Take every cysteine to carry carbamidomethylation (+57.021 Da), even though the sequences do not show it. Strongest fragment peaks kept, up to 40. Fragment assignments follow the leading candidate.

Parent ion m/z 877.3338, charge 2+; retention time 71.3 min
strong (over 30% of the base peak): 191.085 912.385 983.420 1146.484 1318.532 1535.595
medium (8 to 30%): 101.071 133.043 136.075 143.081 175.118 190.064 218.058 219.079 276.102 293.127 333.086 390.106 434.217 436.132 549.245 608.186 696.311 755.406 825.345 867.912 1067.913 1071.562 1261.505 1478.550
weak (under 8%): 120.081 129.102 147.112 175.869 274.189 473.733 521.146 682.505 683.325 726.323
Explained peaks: imm(F) 120.081, imm(C(cam)) 133.043, imm(Y) 136.075, y1+ 175.118, GC-CO internal 190.064, a2+ 191.085, GC internal 218.058, b2+ 219.079, y2+ 274.189, b3+ 276.102, CGD internal 333.086, GCGD internal 390.106, y3+ 434.217, b4+ 436.132, y4+ 549.245, b6+ 608.186, y5+ 696.311, y6+ 825.345, y7+ 912.385, y8+ 983.420, y9+ 1146.484, y10+ 1261.505, y11+ 1318.532, y12+ 1478.550, y13+ 1535.595
Match: SMGCGDYASEFDCVR
ID confidence: 0.99
PTMs: only the fixed ones
Calculated mass: 1752.6542 Da
Precursor mass error: -0.7 ppm
Cleavages seen: 13 of 14
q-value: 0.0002
Protein match: glucan 1,3-beta-glucosidase (MARPO_0075s0023, A0A2R6WM16)
Location: 35-49
Neutral mass: 1752.653 Da
Stretches of unproven order: S1-M2

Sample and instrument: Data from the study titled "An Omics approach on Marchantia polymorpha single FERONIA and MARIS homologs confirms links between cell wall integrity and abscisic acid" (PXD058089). Organism(s): Marchantia polymorpha. Sample details: run type: fraction series; material: thallus with rhizoids; pooled conditions: Tak-1, Tak-2, Mpfer-1, Mpmri-1; extract: strong cation exchange fractionation; fraction: SCX fraction 6. The protease used was trypsin. Tandem mass spectra were obtained on Q Exactive Plus by means of HCD fragmentation.